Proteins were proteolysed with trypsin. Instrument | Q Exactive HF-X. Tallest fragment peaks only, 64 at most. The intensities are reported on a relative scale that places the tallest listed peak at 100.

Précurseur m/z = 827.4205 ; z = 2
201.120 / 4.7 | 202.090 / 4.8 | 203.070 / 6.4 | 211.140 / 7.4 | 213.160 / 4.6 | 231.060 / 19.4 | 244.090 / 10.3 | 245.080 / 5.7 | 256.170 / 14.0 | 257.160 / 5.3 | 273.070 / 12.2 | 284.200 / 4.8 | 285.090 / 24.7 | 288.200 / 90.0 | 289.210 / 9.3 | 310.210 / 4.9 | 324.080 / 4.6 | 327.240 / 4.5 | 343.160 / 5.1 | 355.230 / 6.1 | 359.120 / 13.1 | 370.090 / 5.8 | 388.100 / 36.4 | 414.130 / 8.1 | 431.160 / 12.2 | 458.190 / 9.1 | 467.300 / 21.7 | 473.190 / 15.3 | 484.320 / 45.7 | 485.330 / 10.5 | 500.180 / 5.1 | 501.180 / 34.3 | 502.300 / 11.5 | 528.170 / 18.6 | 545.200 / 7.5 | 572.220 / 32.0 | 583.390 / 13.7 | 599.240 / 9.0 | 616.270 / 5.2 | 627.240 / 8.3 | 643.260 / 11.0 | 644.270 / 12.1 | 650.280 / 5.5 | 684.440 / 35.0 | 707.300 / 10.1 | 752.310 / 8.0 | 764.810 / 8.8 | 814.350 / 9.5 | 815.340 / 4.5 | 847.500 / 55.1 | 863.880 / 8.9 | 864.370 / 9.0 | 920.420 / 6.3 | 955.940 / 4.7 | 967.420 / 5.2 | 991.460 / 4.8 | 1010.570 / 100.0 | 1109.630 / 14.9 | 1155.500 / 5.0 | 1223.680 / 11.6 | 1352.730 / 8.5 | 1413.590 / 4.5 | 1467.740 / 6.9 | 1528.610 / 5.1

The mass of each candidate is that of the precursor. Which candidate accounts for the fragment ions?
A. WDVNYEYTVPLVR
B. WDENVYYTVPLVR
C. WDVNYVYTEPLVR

Answer: B
Match counts for b and y ions: 6 for A, 12 for B and 3 for C.

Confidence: 99%
Assignments: y4 at 484.32 | y5 at 583.39 | y6 at 684.44 | y7 at 847.50 | y8 at 1010.57 | y9 at 1109.63 | y10 at 1223.68 | y11 at 1352.73 | y12 at 1467.74 | b3 at 431.16 | b4 at 545.20 | b5 at 644.27 | y2-NH3 at 257.16 | y4-NH3 at 467.30 | b4-NH3 at 528.17 | b5-NH3 at 627.24 | a5 at 616.27 | LV internal at 213.16 | VPL internal at 310.21 | ENV internal at 343.16 | DEN internal at 359.12 | DENV internal at 458.19